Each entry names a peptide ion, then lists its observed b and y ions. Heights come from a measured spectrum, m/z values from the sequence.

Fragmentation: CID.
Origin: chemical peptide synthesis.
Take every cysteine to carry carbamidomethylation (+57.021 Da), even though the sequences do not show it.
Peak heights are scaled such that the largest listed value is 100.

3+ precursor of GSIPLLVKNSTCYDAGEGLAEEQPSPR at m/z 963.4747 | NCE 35
359.204 | 3 y3; 456.257 | 44 y4; 457.222 | 11 y8²⁺;
542.275 | 3 y10²⁺; 581.366 | 2 b6; 584.315 | 25 y5;
606.796 | 1 y11²⁺; 635.307 | 6 y12²⁺; 670.826 | 3 y13²⁺;
680.434 | 5 b7; 713.358 | 20 y6; 717.376 | 3 b13²⁺;
728.339 | 3 y14²⁺; 774.890 | 6 b14²⁺; 808.529 | 4 b8;
809.871 | 2 y15²⁺; 810.409 | 6 b15²⁺; 838.919 | 3 b16²⁺;
842.400 | 36 y7; 889.886 | 6 y16²⁺; 903.441 | 18 b17²⁺;
913.437 | 47 y8; 922.572 | 8 b9; 931.951 | 24 b18²⁺;
940.410 | 3 y17²⁺; 988.493 | 19 b19²⁺; 1009.604 | 3 b10;
1024.012 | 25 b20²⁺; 1026.521 | 8 y9; 1040.948 | 3 y19²⁺;
1083.543 | 21 y10; 1088.533 | 22 b21²⁺; 1104.995 | 6 y20²⁺;
1110.652 | 3 b11; 1153.054 | 49 b22²⁺; 1154.529 | 2 y21²⁺;
1211.071 | 3 y22²⁺; 1212.585 | 4 y11; 1217.084 | 100 b23²⁺;
1265.610 | 9 b24²⁺; 1267.613 | 2 y23²⁺; 1269.607 | 6 y12;
1270.682 | 9 b12; 1309.126 | 21 b25²⁺; 1316.140 | 4 y24²⁺;
1340.644 | 2 y13; 1357.653 | 3 b26²⁺; 1372.682 | 2 y25²⁺;
1433.746 | 3 b13; 1455.671 | 2 y14; 1548.773 | 5 b14;
1619.810 | 3 b15; 1805.874 | 2 b17

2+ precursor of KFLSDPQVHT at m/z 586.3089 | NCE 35
257.124 | 13 y2; 276.171 | 5 b2; 356.193 | 7 y3;
389.255 | 5 b3; 448.727 | 8 y8²⁺; 458.250 | 5 b8²⁺;
476.287 | 10 b4; 484.251 | 3 y4; 522.261 | 5 y9²⁺;
526.780 | 100 b9²⁺; 581.304 | 5 y5; 591.314 | 10 b5;
696.331 | 5 y6; 783.363 | 13 y7; 816.425 | 3 b7;
896.447 | 36 y8; 915.493 | 30 b8; 1043.516 | 26 y9;
1052.552 | 3 b9

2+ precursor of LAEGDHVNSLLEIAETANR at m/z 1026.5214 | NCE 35
360.199 | 3 y3; 461.247 | 21 y4; 462.215 | 7 b9²⁺;
486.219 | 4 b5; 508.772 | 1 y9²⁺; 565.314 | 1 y10²⁺;
575.299 | 2 b11²⁺; 590.289 | 16 y5; 608.830 | 4 y11²⁺;
623.278 | 21 b6; 639.820 | 2 b12²⁺; 661.326 | 60 y6;
665.852 | 2 y12²⁺; 696.362 | 3 b13²⁺; 715.386 | 1 y13²⁺;
722.347 | 43 b7; 731.880 | 3 b14²⁺; 774.410 | 42 y7;
783.915 | 38 y14²⁺; 796.402 | 2 b15²⁺; 836.390 | 21 b8;
841.429 | 7 y15²⁺; 846.926 | 4 b16²⁺; 869.940 | 19 y16²⁺;
882.444 | 4 b17²⁺; 903.453 | 50 y8; 923.422 | 13 b9;
934.461 | 27 y17²⁺; 939.466 | 6 b18²⁺; 969.979 | 11 y18²⁺;
1016.537 | 31 y9; 1036.506 | 11 b10; 1129.621 | 17 y10;
1149.590 | 27 b11; 1216.653 | 35 y11; 1278.632 | 32 b12;
1330.696 | 100 y12; 1391.717 | 38 b13; 1429.765 | 32 y13;
1462.754 | 14 b14; 1566.823 | 11 y14; 1591.796 | 15 b15;
1681.850 | 2 y15; 1692.844 | 3 b16; 1738.872 | 1 y16;
1763.881 | 2 b17; 1877.924 | 3 b18

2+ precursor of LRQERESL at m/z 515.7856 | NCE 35
219.134 | 2 y2; 270.192 | 3 b2; 342.201 | 4 b5²⁺;
398.251 | 4 b3; 406.722 | 9 b6²⁺; 450.238 | 32 b7²⁺;
459.244 | 100 y7²⁺; 504.278 | 6 y4; 527.294 | 5 b4;
633.320 | 2 y5; 683.395 | 1 b5; 761.379 | 7 y6;
812.437 | 5 b6